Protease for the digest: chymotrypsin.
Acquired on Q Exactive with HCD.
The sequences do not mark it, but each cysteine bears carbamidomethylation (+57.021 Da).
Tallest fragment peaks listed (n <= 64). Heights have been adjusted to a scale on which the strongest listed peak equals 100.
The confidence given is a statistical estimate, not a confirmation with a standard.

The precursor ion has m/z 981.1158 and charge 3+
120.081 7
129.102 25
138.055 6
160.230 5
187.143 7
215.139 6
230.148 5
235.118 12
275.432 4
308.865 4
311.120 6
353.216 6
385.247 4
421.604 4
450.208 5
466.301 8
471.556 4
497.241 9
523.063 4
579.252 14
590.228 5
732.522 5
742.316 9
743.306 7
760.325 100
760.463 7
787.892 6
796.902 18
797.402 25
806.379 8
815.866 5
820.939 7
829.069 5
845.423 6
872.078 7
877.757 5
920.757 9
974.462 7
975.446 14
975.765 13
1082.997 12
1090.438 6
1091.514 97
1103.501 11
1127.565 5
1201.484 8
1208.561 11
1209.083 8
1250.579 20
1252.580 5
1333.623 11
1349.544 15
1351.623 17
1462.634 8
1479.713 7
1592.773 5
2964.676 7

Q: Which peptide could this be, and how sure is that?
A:
1. TLVERMDEEFTKIMQNTDPHSQEY, confident

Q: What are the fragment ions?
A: 120.081 imm. F | 187.143 a2 | 215.139 b2 | 230.148 int. TK | 235.118 int. PH | 311.120 y2 | 450.208 int. PHSQ | 579.252 int. PHSQE | 742.316 y6-H2O | 743.306 y6-NH3 | 760.325 y6 | 787.892 b13-H2O++ | 796.902 b13++ | 797.402 b13++ M+1 | 845.423 b7 | 974.462 b8 | 975.446 precursor-NH3+++ | 1082.997 b18-NH3++ | 1090.438 y9 | 1091.514 b18++ | 1103.501 b9 | 1201.484 y10-NH3 | 1208.561 b20++ | 1250.579 b10 | 1333.623 b11-H2O | 1349.544 y11 | 1351.623 b11 | 1462.634 y12 | 1479.713 b12 | 1592.773 b13

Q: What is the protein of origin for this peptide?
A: Eukaryotic translation initiation factor 3 subunit C-like protein (EIF3CL, B5ME19), residues 447 to 470; the same sequence is also encoded elsewhere (other genes: 1).